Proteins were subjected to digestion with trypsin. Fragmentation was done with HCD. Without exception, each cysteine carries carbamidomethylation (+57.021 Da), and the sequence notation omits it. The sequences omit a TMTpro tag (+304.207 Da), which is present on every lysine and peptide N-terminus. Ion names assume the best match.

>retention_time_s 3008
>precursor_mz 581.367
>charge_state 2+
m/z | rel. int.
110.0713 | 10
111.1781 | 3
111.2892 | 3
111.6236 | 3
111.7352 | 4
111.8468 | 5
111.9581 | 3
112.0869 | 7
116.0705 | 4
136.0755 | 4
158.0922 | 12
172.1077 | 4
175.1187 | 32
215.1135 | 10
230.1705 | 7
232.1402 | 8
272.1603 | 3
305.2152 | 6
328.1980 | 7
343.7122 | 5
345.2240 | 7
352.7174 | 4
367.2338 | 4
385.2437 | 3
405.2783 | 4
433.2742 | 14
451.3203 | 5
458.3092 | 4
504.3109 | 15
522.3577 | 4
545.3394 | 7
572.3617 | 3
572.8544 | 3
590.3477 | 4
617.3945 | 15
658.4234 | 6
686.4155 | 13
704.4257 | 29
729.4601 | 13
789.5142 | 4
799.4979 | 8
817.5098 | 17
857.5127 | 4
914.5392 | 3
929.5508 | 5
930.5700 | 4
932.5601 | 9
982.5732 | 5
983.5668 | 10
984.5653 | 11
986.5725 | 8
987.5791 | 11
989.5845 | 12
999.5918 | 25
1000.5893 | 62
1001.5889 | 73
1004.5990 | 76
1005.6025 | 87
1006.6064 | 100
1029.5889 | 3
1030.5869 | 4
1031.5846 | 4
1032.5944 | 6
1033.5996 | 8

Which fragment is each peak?
175.1187: y1 +R, 232.1402: y2 +G, 345.2240: y3 +L, 458.3092: y4 +L, 545.3394: y5 +S, 658.4234: y6 +L, 729.4601: y7 +A, 433.2742: b1 +Q, 504.3109: b2 +A, 617.3945: b3 +L, 704.4257: b4 +S, 817.5098: b5 +L, 158.0922: y1-NH3, 215.1135: y2-NH3, 328.1980: y3-NH3, 686.4155: b4-H2O, 799.4979: b5-H2O, 405.2783: a1, 789.5142: a5, 572.3617: precursor-H2O^2, 572.8544: precursor-NH3^2, 272.1603: int(ALS), 385.2437: int(ALSL), 112.0869: R-NH3 immonium, 305.2152: whole tag

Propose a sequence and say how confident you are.
QALSLLGR, 0.99

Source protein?
Mitogen-activated protein kinase 7 (MAPK7, Q13164), residues 319 to 326.